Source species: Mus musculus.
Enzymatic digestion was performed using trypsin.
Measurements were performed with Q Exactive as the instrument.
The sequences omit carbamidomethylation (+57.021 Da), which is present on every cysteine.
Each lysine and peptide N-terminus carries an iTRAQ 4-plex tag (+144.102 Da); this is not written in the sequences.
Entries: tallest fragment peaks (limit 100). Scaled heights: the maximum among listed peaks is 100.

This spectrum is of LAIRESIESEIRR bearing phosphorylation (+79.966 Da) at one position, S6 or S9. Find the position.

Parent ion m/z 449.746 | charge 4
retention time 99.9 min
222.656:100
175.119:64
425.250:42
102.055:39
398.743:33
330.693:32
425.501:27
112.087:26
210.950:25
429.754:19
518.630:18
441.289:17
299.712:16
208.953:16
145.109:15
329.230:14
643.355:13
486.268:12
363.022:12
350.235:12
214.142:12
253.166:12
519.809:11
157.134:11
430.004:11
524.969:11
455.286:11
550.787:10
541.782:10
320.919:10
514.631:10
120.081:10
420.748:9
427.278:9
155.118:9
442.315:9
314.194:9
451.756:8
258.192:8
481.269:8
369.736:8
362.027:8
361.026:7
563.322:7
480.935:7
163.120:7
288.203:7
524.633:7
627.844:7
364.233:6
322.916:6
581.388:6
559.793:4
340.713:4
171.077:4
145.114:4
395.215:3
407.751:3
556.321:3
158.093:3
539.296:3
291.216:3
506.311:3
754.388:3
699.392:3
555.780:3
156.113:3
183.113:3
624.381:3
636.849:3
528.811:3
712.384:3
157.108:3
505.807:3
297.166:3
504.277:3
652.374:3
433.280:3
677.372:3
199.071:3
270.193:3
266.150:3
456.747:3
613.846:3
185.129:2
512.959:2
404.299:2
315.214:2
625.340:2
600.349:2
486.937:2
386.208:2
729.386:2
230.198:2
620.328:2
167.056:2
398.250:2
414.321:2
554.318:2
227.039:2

The evidence from y5(2+) at 330.693, y6(2+) at 395.215 and y7(2+) at 451.756 fits S6 and not S9. The modification is assigned to S6: LAIRES(ph)IESEIRR.

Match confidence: 99%
Annotated peaks: 222.656 -> y3(2+) | 175.119 -> y1 | 425.250 -> precursor-H3PO4(4+) | 102.055 -> immonium E | 398.743 -> b6-H3PO4(2+) | 330.693 -> y5(2+) | 425.501 -> precursor-H3PO4(4+) 13C | 112.087 -> immonium R-NH3 | 299.712 -> b4(2+) | 145.109 -> whole tag | 329.230 -> b2 | 643.355 -> y5-NH3 | 486.268 -> y8-H3PO4(2+) | 214.142 -> y3-NH3(2+) | 519.809 -> b8-H3PO4(2+) | 157.134 -> int. AI-CO | 455.286 -> b7-H3PO4(2+) | 550.787 -> y9-H3PO4(2+) | 427.278 -> y3-NH3 | 442.315 -> b3 | 314.194 -> y2-NH3 | 451.756 -> y7(2+) | 258.192 -> b1 | 563.322 -> b9-H3PO4(2+) | 627.844 -> b10-H3PO4(2+) | 364.233 -> b5(2+) | 581.388 -> b4-NH3 | 559.793 -> b8-H2O(2+) | 395.215 -> y6(2+) | 556.321 -> y4-NH3 | 158.093 -> y1-NH3 | 157.108 -> y1-H2O | 504.277 -> b7(2+) | 270.193 -> int. IR | 185.129 -> int. AI | 386.208 -> y6-H2O(2+) | 230.198 -> a1 | 414.321 -> a3